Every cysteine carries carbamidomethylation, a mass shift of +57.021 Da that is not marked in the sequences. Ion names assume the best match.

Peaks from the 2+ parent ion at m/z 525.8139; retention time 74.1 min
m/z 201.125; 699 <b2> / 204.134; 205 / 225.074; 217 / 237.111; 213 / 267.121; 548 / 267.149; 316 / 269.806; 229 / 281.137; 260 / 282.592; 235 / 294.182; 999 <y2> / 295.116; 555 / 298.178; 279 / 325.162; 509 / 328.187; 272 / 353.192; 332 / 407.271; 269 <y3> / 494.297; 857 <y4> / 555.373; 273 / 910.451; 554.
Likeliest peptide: ISEKVSIFK (very high)
Modifications: none
Error: +1.1 ppm
Cleavages seen: 4 of 8

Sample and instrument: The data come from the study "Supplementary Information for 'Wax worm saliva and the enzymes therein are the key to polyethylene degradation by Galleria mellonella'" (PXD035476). The sample is from Galleria mellonella. Conditions of this sample: material: saliva; time: larva; medium: beeswax. Protease for the digest: trypsin. Instrument | Q Exactive HF.